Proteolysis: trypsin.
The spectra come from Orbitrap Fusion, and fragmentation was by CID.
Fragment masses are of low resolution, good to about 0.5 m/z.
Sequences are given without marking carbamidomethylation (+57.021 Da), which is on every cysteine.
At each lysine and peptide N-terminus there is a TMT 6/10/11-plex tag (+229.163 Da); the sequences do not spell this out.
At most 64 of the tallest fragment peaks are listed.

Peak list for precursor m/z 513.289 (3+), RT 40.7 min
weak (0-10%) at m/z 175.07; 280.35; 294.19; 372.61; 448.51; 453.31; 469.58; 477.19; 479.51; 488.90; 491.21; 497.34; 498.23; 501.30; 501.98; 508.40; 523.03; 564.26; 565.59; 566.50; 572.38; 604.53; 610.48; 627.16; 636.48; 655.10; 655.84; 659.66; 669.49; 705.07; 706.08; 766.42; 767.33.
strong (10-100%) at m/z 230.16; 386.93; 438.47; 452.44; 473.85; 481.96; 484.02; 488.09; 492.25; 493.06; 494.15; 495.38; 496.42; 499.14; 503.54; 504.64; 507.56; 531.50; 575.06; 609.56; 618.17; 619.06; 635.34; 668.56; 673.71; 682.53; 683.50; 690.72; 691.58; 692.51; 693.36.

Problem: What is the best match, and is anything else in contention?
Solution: KANMASSSQR [99%]

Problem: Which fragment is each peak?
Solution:
ion	m/z
y1	175.07
b3²⁺	386.93
b4²⁺	452.44
y4	477.19
b5²⁺	488.09
prec-H2O³⁺	507.56
b6²⁺	531.50
y5	564.26
b7²⁺	575.06
b8-H2O²⁺	609.56
y6	635.34
y6 isotope	636.48
b9²⁺	682.53
y7	766.42